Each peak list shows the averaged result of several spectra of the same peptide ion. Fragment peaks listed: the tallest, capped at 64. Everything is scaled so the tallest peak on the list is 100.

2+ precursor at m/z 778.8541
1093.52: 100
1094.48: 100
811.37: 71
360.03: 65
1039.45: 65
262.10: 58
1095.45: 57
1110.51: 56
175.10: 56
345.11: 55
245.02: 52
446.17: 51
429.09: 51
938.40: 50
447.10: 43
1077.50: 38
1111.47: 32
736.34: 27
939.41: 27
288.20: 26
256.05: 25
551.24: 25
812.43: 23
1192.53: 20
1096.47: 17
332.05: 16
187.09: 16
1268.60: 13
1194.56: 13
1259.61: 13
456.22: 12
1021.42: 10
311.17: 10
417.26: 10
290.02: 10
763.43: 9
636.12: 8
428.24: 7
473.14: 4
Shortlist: {"(ac)-MDASAEVDHLAAER": "99%"}
PTMs: acetylation on the N-terminus | Calculated monoisotopic mass: 1555.6937 Da | Matched intensity: 44% | Residues whose order the peaks leave open: M1-D2, D8-L10, A11-E13
Ion assignments:
1093.52: 100 <y10-NH3 or b10-H2O>
1094.48: 100 <?>
811.37: 71 <y7>
360.03: 65 <b3>
1039.45: 65 <y9>
262.10: 58 <?>
1095.45: 57 <?>
1110.51: 56 <y10>
175.10: 56 <y1>
345.11: 55 <?>
245.02: 52 <?>
446.17: 51 <y4>
429.09: 51 <b4-H2O>
938.40: 50 <?>
447.10: 43 <?>
1077.50: 38 <?>
1111.47: 32 <?>
736.34: 27 <?>
939.41: 27 <?>
288.20: 26 <?>
256.05: 25 <?>
551.24: 25 <?>
812.43: 23 <y7 iso1>
1192.53: 20 <?>
1096.47: 17 <?>
332.05: 16 <a3>
187.09: 16 <?>
1268.60: 13 <y12>
1194.56: 13 <?>
1259.61: 13 <?>
456.22: 12 <y8++>
1021.42: 10 <y9-H2O>
311.17: 10 <?>
417.26: 10 <?>
290.02: 10 <?>
763.43: 9 <?>
636.12: 8 <?>
428.24: 7 <y4-H2O>
473.14: 4 <?>

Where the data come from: Material from Zea mays was analysed. Peptides were fragmented with HCD. Fragment masses are of low resolution, good to about 0.5 m/z.